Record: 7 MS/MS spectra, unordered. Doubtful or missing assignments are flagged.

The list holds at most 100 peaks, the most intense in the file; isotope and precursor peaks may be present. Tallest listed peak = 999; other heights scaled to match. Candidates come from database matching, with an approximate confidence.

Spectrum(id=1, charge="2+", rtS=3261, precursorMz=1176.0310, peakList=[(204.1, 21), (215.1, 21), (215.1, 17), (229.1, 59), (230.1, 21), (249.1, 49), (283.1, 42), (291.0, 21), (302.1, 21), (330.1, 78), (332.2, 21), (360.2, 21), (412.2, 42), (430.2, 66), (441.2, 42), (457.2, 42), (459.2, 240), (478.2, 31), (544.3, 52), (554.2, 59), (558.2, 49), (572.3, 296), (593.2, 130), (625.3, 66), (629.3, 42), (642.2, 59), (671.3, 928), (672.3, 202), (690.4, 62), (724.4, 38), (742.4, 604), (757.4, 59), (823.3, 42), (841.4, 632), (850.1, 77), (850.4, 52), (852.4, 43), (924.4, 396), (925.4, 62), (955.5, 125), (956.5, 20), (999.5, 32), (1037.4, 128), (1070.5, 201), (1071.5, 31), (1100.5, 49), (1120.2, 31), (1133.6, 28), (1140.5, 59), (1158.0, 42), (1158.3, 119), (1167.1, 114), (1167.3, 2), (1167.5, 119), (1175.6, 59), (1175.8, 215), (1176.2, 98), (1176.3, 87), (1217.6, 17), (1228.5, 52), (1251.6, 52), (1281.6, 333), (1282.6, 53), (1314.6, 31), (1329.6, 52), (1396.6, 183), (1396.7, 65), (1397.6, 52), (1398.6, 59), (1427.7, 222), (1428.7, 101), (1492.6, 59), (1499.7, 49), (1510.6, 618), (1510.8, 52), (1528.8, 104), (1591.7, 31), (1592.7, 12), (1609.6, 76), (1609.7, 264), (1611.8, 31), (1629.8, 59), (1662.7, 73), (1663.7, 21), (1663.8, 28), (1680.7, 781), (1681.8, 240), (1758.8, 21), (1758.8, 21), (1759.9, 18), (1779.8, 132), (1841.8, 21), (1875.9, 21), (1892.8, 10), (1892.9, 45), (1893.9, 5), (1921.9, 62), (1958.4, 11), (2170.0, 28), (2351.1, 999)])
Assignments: 1037.4 -> y7+ | 1510.6 -> y11+ | 1609.7 -> y12+ +V | 1779.8 -> y14+ +LG | 215.1 -> b2+ +VD | 457.2 -> b4+ +NQ | 572.3 -> b5+ +D | 742.4 -> b7+ +LG | 841.4 -> b8+ +V | 1158.3 -> b11+ +DSD | 1314.6 -> b12+ +R | 1492.6 -> y11-H2O+ | 1591.7 -> y12-H2O+ | 554.2 -> b5-H2O+ | 724.4 -> b7-H2O+ | 823.3 -> b8-H2O+ | 1140.5 -> b11-H2O+ | 544.3 -> a5+ | 1528.8 -> a14+ | 1167.1 -> precursor-H2O++
Best candidate: VDNQDLGVDSDRELYYM[Oxidation]FR
Certainty: 85%

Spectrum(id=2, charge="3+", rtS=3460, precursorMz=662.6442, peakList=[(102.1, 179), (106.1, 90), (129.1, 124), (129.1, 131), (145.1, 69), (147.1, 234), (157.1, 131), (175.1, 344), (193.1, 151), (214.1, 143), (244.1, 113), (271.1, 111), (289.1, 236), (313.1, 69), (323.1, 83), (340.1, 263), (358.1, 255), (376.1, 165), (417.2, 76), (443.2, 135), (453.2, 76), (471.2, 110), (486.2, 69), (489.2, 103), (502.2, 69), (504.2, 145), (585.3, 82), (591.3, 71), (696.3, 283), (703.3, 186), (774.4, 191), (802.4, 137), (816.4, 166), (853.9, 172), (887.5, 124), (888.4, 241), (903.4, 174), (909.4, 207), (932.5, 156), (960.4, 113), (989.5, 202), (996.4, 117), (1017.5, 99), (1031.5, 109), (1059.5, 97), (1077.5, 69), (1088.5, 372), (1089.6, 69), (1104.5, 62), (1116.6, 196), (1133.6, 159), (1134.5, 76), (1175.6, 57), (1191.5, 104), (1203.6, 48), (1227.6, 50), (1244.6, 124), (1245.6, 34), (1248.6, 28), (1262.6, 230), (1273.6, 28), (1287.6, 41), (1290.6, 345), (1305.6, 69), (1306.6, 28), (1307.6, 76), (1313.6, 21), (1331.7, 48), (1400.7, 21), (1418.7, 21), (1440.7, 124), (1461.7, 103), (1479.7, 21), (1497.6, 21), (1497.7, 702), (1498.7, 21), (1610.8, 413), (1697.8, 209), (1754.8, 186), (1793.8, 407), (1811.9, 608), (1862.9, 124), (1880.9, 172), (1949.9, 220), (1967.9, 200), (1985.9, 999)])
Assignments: 175.1 -> y1+ +R | 289.1 -> y3+ +GG | 145.1 -> y3++ | 376.1 -> y4+ +S | 489.2 -> y5+ +I | 932.5 -> y10+ | 502.2 -> y11++ +A | 244.1 -> b2+ +RS | 703.3 -> b7+ | 816.4 -> b8+ +L | 1497.7 -> b15+ | 1610.8 -> b16+ +I | 1697.8 -> b17+ +S | 1754.8 -> b18+ +G | 1811.9 -> b19+ +G | 157.1 -> y1-H2O+ | 214.1 -> y2-H2O+ | 271.1 -> y3-H2O+ | 358.1 -> y4-H2O+ | 471.2 -> y5-H2O+ | 774.4 -> y17-H3PO4++ | 443.2 -> b9-H3PO4++ | 1479.7 -> b15-H2O+ | 1793.8 -> b19-H2O+ | 129.1 -> a1+ | 313.1 -> a3+ | 1498.7 -> b15+ iso1
Best candidate: RSPSSTSLS[Phospho]ATSGPTISGGR
Certainty: 55%
Competing matches: RSPS[Phospho]STSLSATSGPTISGGR (10%); RSPSSTSLSATS[Phospho]GPTISGGR (5%); RSPSSTSLSATSGPT[Phospho]ISGGR (5%)
Positional isomers that this scan does not fully resolve.

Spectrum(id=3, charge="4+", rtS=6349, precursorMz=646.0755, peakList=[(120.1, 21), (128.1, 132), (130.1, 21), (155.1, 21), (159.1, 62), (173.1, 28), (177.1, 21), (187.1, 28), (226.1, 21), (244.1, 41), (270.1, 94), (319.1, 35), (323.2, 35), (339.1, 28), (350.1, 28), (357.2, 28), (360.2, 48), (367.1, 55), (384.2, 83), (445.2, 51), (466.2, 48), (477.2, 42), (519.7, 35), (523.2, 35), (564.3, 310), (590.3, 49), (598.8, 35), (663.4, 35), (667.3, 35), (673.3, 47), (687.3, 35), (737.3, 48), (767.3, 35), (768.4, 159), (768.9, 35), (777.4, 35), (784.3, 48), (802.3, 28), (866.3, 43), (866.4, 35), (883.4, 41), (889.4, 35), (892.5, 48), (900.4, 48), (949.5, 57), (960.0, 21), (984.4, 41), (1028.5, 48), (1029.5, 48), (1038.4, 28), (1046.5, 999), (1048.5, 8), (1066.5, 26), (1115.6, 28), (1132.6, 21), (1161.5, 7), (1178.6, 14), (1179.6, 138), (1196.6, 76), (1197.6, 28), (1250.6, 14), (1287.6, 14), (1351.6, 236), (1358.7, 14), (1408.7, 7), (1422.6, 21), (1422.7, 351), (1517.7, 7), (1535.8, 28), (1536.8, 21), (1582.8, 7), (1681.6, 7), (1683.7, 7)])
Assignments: 360.2 -> y3+ +GRK | 673.3 -> y6+ +LVT | 802.3 -> y7+ +E | 1028.5 -> y9+ +LL | 564.3 -> y10++ +V | 187.1 -> b2+ +VS | 590.3 -> b5+ +DKC[Carbamidomethyl] | 130.1 -> y1-NH3+ | 784.3 -> y7-H2O+ | 687.3 -> b6-H2O+ | 159.1 -> a2+
Best candidate: VSDKC[Carbamidomethyl]DVY[Phospho]SYGVVLLELVTGRK via the M+1 peak
Certainty: 90%

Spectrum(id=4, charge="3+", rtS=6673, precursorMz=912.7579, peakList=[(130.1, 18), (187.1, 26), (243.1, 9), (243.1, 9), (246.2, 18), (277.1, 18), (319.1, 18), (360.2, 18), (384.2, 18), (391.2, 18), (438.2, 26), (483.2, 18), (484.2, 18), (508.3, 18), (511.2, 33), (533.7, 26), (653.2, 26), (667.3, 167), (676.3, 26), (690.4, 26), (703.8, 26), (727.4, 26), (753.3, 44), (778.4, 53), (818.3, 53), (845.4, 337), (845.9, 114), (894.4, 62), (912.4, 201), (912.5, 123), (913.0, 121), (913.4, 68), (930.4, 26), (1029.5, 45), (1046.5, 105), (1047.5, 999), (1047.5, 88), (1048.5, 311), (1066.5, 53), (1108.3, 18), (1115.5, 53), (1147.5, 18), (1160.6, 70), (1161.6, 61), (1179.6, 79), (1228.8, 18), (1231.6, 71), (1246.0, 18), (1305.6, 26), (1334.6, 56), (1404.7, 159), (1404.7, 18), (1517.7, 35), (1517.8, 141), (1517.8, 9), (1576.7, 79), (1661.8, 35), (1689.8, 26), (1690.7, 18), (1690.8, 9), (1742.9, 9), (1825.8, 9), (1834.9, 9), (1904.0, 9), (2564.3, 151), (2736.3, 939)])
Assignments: 1047.5 -> y9+ | 511.2 -> b4+ | 1404.7 -> b13+ | 1689.8 -> b16+ +NGN | 1231.6 -> b23++ | 930.4 -> y8-H2O+ | 1690.7 -> b17-H3PO4+ | 667.3 -> b12++ or y12++ | 845.4 -> b16++ or y16++
Best candidate: M[Oxidation]YSLIS[Phospho]AADADVANGNVTDALLC[Carbamidomethyl]KK
Certainty: 55%
Competing matches: M[Oxidation]YS[Phospho]LISAADADVANGNVTDALLC[Carbamidomethyl]KK (15%); M[Oxidation]Y[Phospho]SLISAADADVANGNVTDALLC[Carbamidomethyl]KK (5%)
Positional isomers that this scan does not fully resolve.

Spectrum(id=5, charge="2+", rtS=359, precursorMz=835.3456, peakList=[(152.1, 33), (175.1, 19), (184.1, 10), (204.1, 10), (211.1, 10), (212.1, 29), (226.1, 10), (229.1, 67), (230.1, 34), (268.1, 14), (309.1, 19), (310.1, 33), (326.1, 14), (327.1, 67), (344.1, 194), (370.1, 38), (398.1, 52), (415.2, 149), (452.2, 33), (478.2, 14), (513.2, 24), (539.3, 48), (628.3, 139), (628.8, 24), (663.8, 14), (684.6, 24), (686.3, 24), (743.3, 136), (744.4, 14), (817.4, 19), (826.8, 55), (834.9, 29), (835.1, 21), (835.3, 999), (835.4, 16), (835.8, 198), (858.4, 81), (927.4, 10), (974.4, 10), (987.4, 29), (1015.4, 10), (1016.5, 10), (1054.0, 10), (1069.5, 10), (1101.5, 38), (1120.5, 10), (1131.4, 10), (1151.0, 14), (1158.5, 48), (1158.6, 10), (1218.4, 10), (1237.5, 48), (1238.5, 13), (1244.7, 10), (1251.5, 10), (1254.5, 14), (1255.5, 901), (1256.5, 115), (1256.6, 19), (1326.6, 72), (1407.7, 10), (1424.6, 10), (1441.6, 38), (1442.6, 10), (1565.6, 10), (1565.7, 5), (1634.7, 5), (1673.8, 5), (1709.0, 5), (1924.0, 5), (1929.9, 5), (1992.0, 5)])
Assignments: 175.1 -> y1+ +R | 1255.5 -> y9+ | 628.3 -> y9++ | 1326.6 -> y10+ +A | 1441.6 -> y11+ +D | 229.1 -> b2+ +DL | 344.1 -> b3+ +D | 415.2 -> b4+ +A | 927.4 -> y7-H2O+ | 1237.5 -> y9-H2O+ | 211.1 -> b2-H2O+ | 212.1 -> b2-NH3+ | 326.1 -> b3-H2O+ | 327.1 -> b3-NH3+ | 398.1 -> b4-NH3+ | 1256.5 -> y9+ iso1 | 1442.6 -> y11+ iso1
Best candidate: DLDAYFT[Phospho]PIT[Phospho]PTR
Certainty: 50%
Competing matches: DLDAYFT[Phospho]PITPT[Phospho]R (15%); DLDAYFTPIT[Phospho]PT[Phospho]R (15%); DLDAY[Phospho]FT[Phospho]PITPTR (5%)
Positional isomers that this scan does not fully resolve.

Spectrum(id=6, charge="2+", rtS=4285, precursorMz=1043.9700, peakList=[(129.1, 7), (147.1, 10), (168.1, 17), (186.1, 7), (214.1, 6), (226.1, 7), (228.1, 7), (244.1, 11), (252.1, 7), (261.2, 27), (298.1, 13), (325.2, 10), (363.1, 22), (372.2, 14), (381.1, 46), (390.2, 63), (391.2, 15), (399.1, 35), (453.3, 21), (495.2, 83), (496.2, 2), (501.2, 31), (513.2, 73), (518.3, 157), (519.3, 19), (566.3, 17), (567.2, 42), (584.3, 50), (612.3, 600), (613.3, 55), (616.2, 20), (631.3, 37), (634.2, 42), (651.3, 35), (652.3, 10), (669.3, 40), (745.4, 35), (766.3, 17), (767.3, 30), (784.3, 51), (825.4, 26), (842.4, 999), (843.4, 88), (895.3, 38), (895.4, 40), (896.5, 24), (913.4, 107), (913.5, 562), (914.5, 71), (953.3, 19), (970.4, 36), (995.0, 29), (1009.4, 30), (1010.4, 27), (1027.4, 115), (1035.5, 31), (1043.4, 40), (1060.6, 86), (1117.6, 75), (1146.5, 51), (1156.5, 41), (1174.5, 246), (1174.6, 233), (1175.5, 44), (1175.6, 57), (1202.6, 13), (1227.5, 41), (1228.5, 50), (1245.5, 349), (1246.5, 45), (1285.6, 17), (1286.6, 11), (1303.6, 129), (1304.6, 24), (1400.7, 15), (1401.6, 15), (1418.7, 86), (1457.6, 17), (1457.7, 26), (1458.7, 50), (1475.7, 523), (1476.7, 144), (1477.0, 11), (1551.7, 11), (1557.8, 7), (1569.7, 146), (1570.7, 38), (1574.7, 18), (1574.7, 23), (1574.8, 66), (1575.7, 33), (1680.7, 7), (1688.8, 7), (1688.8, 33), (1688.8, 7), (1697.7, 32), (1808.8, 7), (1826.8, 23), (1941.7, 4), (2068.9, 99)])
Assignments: 147.1 -> y1+ +K | 1027.4 -> y9+ | 1174.5 -> y10+ +M[Oxidation] | 1303.6 -> y11+ +E | 1475.7 -> y13+ +TA | 1574.8 -> y14+ +V | 513.2 -> b4+ | 612.3 -> b5+ +V | 784.3 -> b7+ +TA | 913.5 -> b8+ +E | 1060.6 -> b9+ +M[Oxidation] | 1009.4 -> y9-H2O+ | 1156.5 -> y10-H2O+ | 1457.7 -> y13-H2O+ | 1458.7 -> y13-NH3+ | 495.2 -> b4-H2O+ | 767.3 -> b7-NH3+ | 895.4 -> b8-H2O+ | 584.3 -> a5+ | 613.3 -> b5+ iso1 | 914.5 -> b8+ iso1 | 1304.6 -> y11+ iso1 | 1476.7 -> y13+ iso1 | 1575.7 -> y14+ iso1
Best candidate: ARREVTAEM[Oxidation]SEDFSEGEK
Certainty: 90%

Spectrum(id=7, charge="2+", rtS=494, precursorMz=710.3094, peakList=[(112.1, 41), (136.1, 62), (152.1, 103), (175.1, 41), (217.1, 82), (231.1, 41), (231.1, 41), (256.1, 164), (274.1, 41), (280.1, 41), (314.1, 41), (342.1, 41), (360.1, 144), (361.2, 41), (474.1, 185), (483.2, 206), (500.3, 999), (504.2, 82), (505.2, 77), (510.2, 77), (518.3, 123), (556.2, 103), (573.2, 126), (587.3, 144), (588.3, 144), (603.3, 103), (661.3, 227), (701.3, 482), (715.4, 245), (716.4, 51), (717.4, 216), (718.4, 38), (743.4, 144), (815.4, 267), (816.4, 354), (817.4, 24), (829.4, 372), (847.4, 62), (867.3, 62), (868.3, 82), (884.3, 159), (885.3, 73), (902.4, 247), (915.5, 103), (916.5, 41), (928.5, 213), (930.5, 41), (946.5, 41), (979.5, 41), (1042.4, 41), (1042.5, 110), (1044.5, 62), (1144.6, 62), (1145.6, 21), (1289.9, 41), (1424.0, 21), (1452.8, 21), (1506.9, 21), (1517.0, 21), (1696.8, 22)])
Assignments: 847.4 -> y5+ | 946.5 -> y6+ +V | 474.1 -> b4+ | 573.2 -> b5+ +V | 816.4 -> b6+ +Y[Phospho] | 915.5 -> b7+ +V | 587.3 -> y4-NH3+ | 1042.4 -> y7-NH3+ | 556.2 -> b5-NH3+ | 701.3 -> precursor-H2O++ | 817.4 -> b6+ iso1 | 916.5 -> b7+ iso1
Best candidate: RFGLVY[Phospho]VDY[Phospho]K
Certainty: 15%
Competing matches: RFGIVY[Phospho]VDY[Phospho]K (15%)
The sequence fits with Ile and with Leu.

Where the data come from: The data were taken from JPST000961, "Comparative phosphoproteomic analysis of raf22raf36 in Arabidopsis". Sample organism: Arabidopsis thaliana. The study examines how the Raf-like kinases Raf36 and Raf22, which act downstream of SnRK2 kinases, shape abscisic acid (ABA) signalling in Arabidopsis. Phosphoproteomes of wild-type and raf22raf36-1 double mutant plants were compared to find proteins phosphorylated downstream of these kinases. Proteins were subjected to digestion with trypsin. The spectra were recorded on TripleTOF 5600. Low-resolution MS/MS; allow 0.5 m/z on fragment masses.